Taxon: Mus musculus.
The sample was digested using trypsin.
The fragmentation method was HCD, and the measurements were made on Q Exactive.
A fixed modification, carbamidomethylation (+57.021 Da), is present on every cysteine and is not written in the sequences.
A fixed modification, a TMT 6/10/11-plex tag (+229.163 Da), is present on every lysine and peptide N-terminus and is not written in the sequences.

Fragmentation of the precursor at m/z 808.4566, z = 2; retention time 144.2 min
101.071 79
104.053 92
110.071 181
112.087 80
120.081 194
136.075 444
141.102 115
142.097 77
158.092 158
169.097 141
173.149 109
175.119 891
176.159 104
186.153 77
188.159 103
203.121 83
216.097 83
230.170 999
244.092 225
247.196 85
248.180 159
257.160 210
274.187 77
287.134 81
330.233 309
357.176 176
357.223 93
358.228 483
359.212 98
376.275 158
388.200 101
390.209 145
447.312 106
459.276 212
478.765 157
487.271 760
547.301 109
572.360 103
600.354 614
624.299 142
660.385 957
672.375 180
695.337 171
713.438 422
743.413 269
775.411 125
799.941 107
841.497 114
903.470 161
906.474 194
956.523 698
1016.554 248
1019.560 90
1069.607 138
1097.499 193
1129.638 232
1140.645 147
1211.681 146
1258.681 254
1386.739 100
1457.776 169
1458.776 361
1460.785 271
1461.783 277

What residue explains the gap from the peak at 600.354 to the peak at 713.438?
The residue matching the gap of 113.084 is leucine or isoleucine (L/I), residue mass 113.084.

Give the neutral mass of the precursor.
Subtract 1.00728 from the m/z and multiply the result by 2: 1614.899 Da.

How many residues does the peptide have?
Residues: 12.

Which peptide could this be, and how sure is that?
{"QEIIQDLAAMVR": 0.99}

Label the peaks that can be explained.
imm(Q) 101.071, imm(M) 104.053, imm(R-NH3) 112.087, y1-NH3 158.092, y1 175.119, internal-QD-CO 216.097, whole tag 230.170, internal-QD 244.092, y2-NH3 257.160, y2 274.187, a1 330.233, internal-IQD 357.176, b1 358.228, y3-NH3 388.200, a2 459.276, b2 487.271, y5 547.301, a3 572.360, b3 600.354, y6 660.385, b4 713.438, y7 775.411, prec-NH3++ 799.941, b5 841.497, y8 903.470, b6 956.523, y9 1016.554, b7 1069.607, y10 1129.638, b8 1140.645, b9 1211.681, y11 1258.681

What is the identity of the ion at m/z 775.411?
The signal at m/z 775.411 is annotated y7: the last 7 residues (DLAAMVR), charge 1+.

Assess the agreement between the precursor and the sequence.
Calculation gives m/z 808.4556, hence an error of +1.3 ppm.